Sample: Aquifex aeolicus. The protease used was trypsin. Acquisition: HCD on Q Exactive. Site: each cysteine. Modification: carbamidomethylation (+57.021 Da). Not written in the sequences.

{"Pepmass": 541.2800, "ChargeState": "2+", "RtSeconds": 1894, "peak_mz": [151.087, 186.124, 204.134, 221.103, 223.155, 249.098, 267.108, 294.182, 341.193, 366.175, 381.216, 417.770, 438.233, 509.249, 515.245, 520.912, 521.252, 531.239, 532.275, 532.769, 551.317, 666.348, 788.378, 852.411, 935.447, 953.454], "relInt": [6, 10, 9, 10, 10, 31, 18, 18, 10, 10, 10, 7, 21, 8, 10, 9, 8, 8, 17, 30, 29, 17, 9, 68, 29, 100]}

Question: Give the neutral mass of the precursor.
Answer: Multiplying (m/z − 1.00728) by 2 gives a neutral mass of 1080.545 Da.

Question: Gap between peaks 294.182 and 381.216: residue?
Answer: A gap of 87.034 fits serine (S), residue mass 87.032.

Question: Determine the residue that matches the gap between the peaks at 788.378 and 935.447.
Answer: The step is 147.069; phenylalanine (F) has residue mass 147.068 and matches it.

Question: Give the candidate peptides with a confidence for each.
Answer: KTGEDIGSFK (prob. 99%)

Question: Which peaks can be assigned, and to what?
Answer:
294.18,y2
381.22,y3
438.23,y4
531.24,b5
532.28,precursor-H2O^2
532.77,precursor-NH3^2
551.32,y5
666.35,y6
788.38,b8
852.41,y8
935.45,b9
953.45,y9